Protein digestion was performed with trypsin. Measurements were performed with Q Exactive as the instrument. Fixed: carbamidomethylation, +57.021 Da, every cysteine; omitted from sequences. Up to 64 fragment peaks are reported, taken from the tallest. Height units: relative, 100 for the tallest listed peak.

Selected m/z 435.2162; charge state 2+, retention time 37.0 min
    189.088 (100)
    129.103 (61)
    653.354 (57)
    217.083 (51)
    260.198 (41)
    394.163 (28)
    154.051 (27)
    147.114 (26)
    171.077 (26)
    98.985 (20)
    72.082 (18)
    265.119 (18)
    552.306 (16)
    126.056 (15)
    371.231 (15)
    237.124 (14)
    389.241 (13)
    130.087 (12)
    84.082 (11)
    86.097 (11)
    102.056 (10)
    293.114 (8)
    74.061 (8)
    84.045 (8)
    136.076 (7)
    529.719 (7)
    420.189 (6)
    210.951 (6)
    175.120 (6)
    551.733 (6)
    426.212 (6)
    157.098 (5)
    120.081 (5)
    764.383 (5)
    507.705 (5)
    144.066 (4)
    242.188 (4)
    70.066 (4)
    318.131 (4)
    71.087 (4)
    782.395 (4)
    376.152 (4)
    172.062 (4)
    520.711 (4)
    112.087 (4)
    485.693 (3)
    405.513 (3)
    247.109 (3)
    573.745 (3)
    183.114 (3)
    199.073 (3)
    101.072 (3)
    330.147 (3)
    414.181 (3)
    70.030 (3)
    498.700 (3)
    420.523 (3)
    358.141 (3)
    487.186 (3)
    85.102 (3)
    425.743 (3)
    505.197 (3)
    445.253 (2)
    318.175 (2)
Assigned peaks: 74.061: T immonium; 84.045: E-H2O immonium; 84.082: K-NH3 immonium; 86.097: L/I immonium; 102.056: E immonium; 129.103: y1-H2O; 130.087: y1-NH3; 136.076: Y immonium; 147.114: y1; 189.088: a2; 199.073: b2-H2O; 217.083: b2; 237.124: internal TY-CO; 242.188: y2-H2O; 247.109: internal TY-H2O; 260.198: y2; 265.119: internal TY; 293.114: internal YE; 318.131: b3; 318.175: y5-H2O++; 371.231: y3-H2O; 376.152: internal ETY-H2O; 389.241: y3; 394.163: internal ETY; 426.212: precursor-H2O++; 552.306: y4; 653.354: y5; 764.383: y6-H2O; 782.395: y6
Candidate: SETYELK - 99%
Mods: none
Chemical formula: C38H60N8O15
Calculated monoisotopic mass: 868.4178 Da
Matched intensity: 71%
Bonds covered: 6 of 6
Precursor neutral mass: 868.418 Da
Residues whose order the peaks leave open: none